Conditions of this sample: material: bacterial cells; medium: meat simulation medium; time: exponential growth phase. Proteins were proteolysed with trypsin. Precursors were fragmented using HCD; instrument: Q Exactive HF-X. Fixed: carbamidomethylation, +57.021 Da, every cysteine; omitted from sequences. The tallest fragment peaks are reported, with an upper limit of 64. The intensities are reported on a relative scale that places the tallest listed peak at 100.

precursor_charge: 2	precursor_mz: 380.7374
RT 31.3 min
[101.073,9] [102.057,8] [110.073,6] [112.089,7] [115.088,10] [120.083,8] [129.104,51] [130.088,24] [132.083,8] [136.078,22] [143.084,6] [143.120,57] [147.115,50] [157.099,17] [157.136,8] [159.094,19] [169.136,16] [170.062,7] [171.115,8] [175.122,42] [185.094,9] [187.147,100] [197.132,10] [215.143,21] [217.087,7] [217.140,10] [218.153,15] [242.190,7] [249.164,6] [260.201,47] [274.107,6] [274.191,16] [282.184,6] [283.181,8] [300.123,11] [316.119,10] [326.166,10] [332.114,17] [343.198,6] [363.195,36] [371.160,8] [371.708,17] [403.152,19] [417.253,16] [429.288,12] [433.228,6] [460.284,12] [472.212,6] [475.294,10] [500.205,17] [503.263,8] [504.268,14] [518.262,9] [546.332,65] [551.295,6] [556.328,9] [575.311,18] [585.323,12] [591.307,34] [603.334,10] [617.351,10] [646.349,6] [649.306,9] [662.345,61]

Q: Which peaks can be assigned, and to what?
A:
mz,ion
147.115,y1
218.153,y2
475.294,y5
546.332,y6
215.143,b2
343.198,b4
129.104,y1-H2O
130.088,y1-NH3
197.132,b2-H2O
187.147,a2

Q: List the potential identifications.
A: TLAGSIAK
Confidence: probable, 95%

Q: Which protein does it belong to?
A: GTP-binding protein (CNY62_11355, A0A1D2LCW5, Brochothrix thermosphacta), residues 270 to 277 (not unique: other genes encoding it, 1).